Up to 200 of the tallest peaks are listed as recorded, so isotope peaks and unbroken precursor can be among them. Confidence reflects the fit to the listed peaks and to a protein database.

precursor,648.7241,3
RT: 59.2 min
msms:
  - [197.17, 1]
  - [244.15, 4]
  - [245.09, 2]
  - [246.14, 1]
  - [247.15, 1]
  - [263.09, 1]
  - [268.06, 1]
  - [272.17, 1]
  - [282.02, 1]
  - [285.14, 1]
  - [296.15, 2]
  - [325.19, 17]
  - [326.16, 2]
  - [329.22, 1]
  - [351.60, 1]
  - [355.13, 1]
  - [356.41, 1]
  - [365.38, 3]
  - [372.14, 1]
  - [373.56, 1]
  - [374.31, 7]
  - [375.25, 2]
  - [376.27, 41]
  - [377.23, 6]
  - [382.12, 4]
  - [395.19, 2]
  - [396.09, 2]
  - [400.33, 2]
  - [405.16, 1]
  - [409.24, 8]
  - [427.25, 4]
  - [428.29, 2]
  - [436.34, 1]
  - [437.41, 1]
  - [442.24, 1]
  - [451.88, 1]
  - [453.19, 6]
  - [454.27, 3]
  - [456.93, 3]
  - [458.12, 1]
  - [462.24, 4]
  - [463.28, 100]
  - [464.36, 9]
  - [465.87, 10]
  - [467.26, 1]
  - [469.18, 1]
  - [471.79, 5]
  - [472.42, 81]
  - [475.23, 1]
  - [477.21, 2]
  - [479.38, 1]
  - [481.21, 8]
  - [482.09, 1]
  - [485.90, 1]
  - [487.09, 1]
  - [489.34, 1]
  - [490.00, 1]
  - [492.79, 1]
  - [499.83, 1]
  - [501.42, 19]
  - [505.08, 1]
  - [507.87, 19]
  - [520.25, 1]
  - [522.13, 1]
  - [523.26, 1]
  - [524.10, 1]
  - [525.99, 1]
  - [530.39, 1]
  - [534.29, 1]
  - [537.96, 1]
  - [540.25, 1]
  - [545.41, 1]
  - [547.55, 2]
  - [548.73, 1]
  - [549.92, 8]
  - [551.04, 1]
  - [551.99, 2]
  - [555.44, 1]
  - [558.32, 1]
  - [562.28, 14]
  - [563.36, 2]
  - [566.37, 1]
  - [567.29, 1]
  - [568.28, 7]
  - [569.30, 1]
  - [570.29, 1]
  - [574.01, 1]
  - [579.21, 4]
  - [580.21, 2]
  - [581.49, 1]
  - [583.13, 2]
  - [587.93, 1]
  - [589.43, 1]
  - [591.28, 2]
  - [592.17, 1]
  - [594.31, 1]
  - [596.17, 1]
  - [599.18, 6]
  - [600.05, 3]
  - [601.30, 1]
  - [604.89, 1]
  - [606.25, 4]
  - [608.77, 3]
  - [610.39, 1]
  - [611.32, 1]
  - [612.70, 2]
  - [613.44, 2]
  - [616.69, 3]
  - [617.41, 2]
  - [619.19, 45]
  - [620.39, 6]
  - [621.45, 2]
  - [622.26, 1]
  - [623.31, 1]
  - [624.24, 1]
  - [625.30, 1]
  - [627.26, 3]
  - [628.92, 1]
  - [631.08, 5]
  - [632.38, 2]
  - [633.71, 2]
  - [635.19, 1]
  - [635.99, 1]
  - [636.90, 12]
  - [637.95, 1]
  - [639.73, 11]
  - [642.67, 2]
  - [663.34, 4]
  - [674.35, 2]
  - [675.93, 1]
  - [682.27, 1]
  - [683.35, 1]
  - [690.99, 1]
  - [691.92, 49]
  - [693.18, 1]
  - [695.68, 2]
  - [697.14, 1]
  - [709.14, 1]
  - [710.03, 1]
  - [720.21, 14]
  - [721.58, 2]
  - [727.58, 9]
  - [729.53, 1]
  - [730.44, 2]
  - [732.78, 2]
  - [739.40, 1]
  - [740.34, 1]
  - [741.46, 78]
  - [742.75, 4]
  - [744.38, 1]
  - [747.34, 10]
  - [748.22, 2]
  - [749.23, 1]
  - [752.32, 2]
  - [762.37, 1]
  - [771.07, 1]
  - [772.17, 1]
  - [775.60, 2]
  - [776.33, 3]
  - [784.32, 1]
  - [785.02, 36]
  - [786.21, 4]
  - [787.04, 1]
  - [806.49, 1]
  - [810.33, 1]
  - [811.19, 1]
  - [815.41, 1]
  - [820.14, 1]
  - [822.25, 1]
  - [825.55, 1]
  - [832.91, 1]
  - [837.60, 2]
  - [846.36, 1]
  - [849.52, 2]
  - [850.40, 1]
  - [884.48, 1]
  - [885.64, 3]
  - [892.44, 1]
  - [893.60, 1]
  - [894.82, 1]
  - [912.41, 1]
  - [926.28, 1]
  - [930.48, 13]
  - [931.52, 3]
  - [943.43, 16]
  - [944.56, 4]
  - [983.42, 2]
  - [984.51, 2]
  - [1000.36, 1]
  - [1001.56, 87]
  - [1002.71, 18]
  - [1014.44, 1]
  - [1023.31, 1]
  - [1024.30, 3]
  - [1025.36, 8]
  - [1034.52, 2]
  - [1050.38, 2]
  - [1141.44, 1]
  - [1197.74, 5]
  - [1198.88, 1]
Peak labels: y1 +K(+229.16) at 376.27; y2 +S at 463.28; y3 +V at 562.28; y4 +G at 619.19; y5 +Q at 747.34; y7 +PV at 943.43; y7++ at 472.42; y8++ +A at 507.87; y10++ +PL at 612.70; b3 +(+229.16)-VVY at 591.28; b4 +E at 720.21; b5++ +P at 409.24; b6 +L at 930.48; b6++ at 465.87; b7 +A at 1001.56; b7++ at 501.42; b8++ +P at 549.92; b9 +V at 1197.74; b10++ +Q at 663.34; b11++ +G at 691.92; b12++ +V at 741.46; b13++ +S at 785.02; y5-NH3 at 730.44; y1 13C at 377.23; y2 13C at 464.36; y3 13C at 563.36; b3 13C at 592.17; y5 13C at 748.22; b6 13C at 931.52; y7 13C at 944.56; b7 13C at 1002.71; b9 13C at 1198.88
Putative peptide: (+229.16)-VVYEPLAPVQGVSK(+229.16), 0.99
Modified residues: a TMT 6/10/11-plex tag on the N-terminus and a TMT 6/10/11-plex tag on K14
Intensity explained: 68%
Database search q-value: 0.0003
Stretches of unproven order: V1-Y3

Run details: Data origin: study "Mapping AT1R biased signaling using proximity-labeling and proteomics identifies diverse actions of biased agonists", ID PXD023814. Origin (species): Homo sapiens. Experimental condition: material: cells (streptavidin-enriched proximity-labeled proteins); genotype: doxycycline-inducible AT1R-APEX overexpression; extract: biotin-streptavidin enrichment; method: TMT multiplexed labeling, Orbitrap. Proteins were digested with trypsin. How were the ions fragmented? By CID. MS2 resolution: low (0.5 m/z tolerance).